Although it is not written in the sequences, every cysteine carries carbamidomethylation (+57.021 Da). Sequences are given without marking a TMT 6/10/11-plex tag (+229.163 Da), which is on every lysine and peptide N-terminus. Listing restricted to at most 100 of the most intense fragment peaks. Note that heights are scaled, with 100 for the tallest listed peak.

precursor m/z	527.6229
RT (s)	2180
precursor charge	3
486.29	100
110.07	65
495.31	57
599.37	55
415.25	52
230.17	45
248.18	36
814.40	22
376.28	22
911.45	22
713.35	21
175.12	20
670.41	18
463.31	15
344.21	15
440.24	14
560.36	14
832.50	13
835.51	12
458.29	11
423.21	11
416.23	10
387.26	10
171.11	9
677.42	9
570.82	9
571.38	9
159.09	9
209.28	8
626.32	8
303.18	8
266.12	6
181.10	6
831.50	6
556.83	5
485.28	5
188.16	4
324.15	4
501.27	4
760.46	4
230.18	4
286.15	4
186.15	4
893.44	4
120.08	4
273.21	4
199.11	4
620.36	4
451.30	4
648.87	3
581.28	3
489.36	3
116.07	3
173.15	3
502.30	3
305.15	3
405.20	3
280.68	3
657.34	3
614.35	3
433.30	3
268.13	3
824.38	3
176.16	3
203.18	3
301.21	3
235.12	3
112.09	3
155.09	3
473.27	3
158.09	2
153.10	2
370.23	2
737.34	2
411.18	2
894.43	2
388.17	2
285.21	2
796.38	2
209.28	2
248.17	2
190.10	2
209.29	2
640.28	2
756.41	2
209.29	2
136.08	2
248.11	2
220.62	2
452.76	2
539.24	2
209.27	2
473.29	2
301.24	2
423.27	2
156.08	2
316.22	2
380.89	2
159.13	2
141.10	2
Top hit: NAALAPTSWHQR
Confidence in the match: 99%
Modifications: only the fixed ones
Calculated monoisotopic mass: 1579.8422 Da
Precursor error: +2.9 ppm
Bonds covered: 11 of 11
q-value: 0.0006
Source protein: Protein cordon-bleu (COBL, O75128)
Location: 680-691
Precursor neutral mass: 1579.847 Da
Fragment ions: {"Imm-H": 110.07, "Imm-R-NH3": 112.09, "y1-NH3+": 158.09, "Imm-W": 159.09, "internal PT-CO": 171.11, "y1+": 175.12, "internal PT-H2O": 181.10, "internal PT": 199.11, "y3++": 220.62, "cleaved tag": 230.17, "internal HQ": 266.12, "y2-NH3+": 286.15, "y2+": 303.18, "y4-NH3++": 305.15, "a1+": 316.22, "internal WH": 324.15, "b1+": 344.21, "a2+": 387.26, "internal SWH": 411.18, "b2+": 415.25, "y3-NH3+": 423.21, "y3+": 440.24, "a3+": 458.29, "b3+": 486.29, "internal SWHQ": 539.24, "a4+": 571.38, "b4+": 599.37, "y4+": 626.32, "b5+": 670.41, "y5+": 713.35, "internal PTSWHQ": 737.34, "y6-H2O+": 796.38, "y6+": 814.40, "y7-H2O+": 893.44, "y7-NH3+": 894.43, "y7+": 911.45}

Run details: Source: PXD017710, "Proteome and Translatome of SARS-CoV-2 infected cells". Sample source (organism): Homo sapiens. Conditions of this sample: run type: fraction series; material: cells; fraction: 8. Proteins were subjected to digestion with trypsin. Run on Q Exactive HF, fragmented with HCD.